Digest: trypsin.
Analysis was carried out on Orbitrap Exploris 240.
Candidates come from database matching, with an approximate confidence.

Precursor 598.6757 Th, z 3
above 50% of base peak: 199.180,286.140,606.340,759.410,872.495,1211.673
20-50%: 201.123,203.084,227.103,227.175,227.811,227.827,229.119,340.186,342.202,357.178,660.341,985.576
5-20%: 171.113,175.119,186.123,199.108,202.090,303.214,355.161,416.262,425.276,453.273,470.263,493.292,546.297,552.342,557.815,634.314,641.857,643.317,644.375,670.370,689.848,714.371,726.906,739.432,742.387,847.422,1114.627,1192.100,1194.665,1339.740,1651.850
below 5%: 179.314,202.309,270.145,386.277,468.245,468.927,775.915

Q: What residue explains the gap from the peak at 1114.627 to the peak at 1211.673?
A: Measured gap 97.046 versus residue mass 97.053: a match to proline (P).

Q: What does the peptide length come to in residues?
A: 16 amino acid residues.

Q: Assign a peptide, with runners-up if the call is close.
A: LLDLGAPEIIVNNEKR
Conf.: 85%
Alternative assignments: LIDLGAPEIIVNNEKR, probability 15%
I/L variants: identical fragment masses.

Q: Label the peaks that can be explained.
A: 175.119 y1 | 303.214 y2 | 546.297 y4 | 660.341 y5 | 759.410 y6 | 872.495 y7 | 985.576 y8 | 493.292 y8++ | 1114.627 y9 | 557.815 y9++ | 1211.673 y10 | 606.340 y10++ | 641.857 y11++ | 1339.740 y12 | 670.370 y12++ | 726.906 y13++ | 227.175 b2 | 342.202 b3 | 643.317 y5-NH3 | 742.387 y6-NH3 | 775.915 y14-NH3++ | 199.180 a2 | 171.113 int(LG) | 199.108 int(PE-CO) | 201.123 int(LD-CO) | 227.103 int(PE) | 229.119 int(LD) | 286.140 int(DLG) | 340.186 int(PEI) | 355.161 int(GAPE) | 357.178 int(DLGA) | 453.273 int(PEII) | 552.342 int(PEIIV)

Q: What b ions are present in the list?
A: b2 and b3.